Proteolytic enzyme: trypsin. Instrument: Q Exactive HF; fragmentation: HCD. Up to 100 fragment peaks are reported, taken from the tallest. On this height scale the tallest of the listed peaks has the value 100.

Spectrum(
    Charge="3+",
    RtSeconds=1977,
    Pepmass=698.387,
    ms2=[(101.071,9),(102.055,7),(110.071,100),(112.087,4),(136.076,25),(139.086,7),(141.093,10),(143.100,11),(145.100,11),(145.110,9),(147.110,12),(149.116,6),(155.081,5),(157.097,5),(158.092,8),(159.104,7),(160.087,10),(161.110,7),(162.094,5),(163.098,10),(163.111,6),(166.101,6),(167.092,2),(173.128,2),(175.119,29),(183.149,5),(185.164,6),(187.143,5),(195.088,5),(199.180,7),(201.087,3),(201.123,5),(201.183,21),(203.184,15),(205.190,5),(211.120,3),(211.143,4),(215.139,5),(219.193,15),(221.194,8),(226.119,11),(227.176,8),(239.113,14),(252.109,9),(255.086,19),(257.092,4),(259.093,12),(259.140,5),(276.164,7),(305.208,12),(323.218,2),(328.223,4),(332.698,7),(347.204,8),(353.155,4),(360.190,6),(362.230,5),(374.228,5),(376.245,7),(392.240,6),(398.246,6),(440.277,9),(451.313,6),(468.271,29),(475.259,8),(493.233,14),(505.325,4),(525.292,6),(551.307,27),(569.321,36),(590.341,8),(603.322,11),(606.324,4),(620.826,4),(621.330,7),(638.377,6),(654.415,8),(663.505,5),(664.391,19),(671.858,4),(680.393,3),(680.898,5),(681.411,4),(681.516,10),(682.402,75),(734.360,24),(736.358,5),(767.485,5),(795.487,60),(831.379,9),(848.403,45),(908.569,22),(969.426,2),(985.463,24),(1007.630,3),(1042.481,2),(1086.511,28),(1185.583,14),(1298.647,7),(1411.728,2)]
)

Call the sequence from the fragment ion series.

Neutral precursor mass: 2092.139 Da, from m/z 698.387 at charge 3+.

The y series is read from the C-terminus and starts from water plus a proton (19.018):
y1 175.119: +156.101 = R
y2 276.164: +101.045 = T
y3 347.204: +71.040 = A
y4 475.259: +128.055 = Q
y5 603.322: +128.063 = Q
y6 734.360: +131.038 = M
y7 848.403: +114.043 = N
y8 985.463: +137.060 = H
y9 1086.511: +101.048 = T
y10 1185.583: +99.072 = V
y11 1298.647: +113.064 = L/I
y12 1411.728: +113.081 = L/I
From the end of the y ladder to the whole peptide (MH+): 681.42 = residues left unassigned

b fragments, read from the N-terminus, starting with one proton (1.007):
b1 468.271: +467.264 = Y with the terminal +304.21
b2 569.321: +101.050 = T
b3 682.402: +113.081 = L/I
b4 795.487: +113.085 = L/I
b5 908.569: +113.082 = L/I
b6 1007.630: +99.061 = V

The peptide comes out as (+304.21)-YTIIIVTHNMQQATR, calculated mass 2092.141 Da. The mass differences alone cannot distinguish L from I.

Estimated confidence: high, 99%
Peak identities:
| m/z | ion |
|---|---|
| 110.071 | Imm-H |
| 682.402 | b(3) |
| 795.487 | b(4) |
| 848.403 | y(7) |
| 569.321 | b(2) |
| 468.271 | b(1) |
| 175.119 | y(1) |
| 1086.511 | y(9) |
| 551.307 | b(2)-H2O |
| 136.076 | Imm-Y |
| 734.360 | y(6) |
| 985.463 | y(8) |
| 908.569 | b(5) |
| 664.391 | b(3)-H2O |
| 493.233 | y(8)++ |
| 239.113 | int. TH |
| 1185.583 | y(10) |
| 603.322 | y(5) |
| 101.071 | Imm-Q |
| 440.277 | a(1) |
| 831.379 | y(7)-NH3 |
| 252.109 | int. HN |
| 158.092 | y(1)-NH3 |
| 347.204 | y(3) |
| 475.259 | y(4) |
| 654.415 | a(3) |
| 227.176 | int. II |
| 1298.647 | y(11) |
| 276.164 | y(2) |
| 199.180 | int. II-CO |
| 259.140 | y(2)-NH3 |
| 201.123 | int. VT |
| 215.139 | int. TI |
| 187.143 | int. TI-CO |
| 353.155 | int. THN |
| 112.087 | Imm-R-NH3 |
| 328.223 | int. TII |
| 1007.630 | b(6) |
| 680.393 | b(9)++ |
| 173.128 | int. VT-CO |
| 1411.728 | y(12) |